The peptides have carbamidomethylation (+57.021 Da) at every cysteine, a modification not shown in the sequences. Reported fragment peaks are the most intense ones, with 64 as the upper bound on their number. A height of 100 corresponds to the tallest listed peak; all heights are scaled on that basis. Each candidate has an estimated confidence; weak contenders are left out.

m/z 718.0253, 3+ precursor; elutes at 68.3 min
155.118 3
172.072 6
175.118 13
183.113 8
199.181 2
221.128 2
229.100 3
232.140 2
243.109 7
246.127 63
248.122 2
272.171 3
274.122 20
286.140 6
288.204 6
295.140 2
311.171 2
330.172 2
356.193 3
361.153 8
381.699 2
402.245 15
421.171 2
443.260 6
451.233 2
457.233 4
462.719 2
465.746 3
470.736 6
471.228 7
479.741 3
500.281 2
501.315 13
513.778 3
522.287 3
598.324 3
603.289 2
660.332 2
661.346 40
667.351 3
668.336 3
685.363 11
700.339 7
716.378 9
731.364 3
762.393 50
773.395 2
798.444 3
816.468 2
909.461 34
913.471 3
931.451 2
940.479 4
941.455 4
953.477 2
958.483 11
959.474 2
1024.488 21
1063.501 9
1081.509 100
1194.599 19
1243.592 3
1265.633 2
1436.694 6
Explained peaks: y1 at 175.12, y2 at 288.20, y3 at 402.25, y4 at 501.32, y5 at 661.35, y6 at 762.39, y6(2+) at 381.70, y7 at 909.46, y8 at 1024.49, y9 at 1081.51, y10 at 1194.60, y11 at 1265.63, y13 at 1436.69, b2 at 274.12, b3 at 361.15, b4 at 603.29, b5 at 716.38, b6 at 773.40, b8 at 958.48, b8(2+) at 479.74, b11 at 1243.59, y9-18 at 1063.50, y16-17(2+) at 931.45, b8-18 at 940.48, b8-17 at 941.46, b8-18(2+) at 470.74, b8-17(2+) at 471.23, a2 at 246.13, int GN at 172.07, int GNA at 243.11, int LGD at 286.14, int LGNA at 356.19, int GDFT at 421.17, int LSK[+114.0429] at 443.26, int SK[+114.0429]LG at 500.28
ID: CLSK[+114.0429]LGNALGDFTCVNIR
ID confidence: confident
PTMs: a diglycine remnant of ubiquitin on K4; Calculated mass: 2151.0565 Da; Error: -1.1 ppm; Cleavages seen: 16 of 17; Protein's organism: Mus musculus

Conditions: Organism: Mus musculus. Sample details: material: macrophages; treatment: vehicle (PBS); extract: K-ε-GG ubiquitin remnant peptide enrichment. Protease: trypsin. The measurements used Q Exactive as the mass spectrometer and HCD for fragmentation.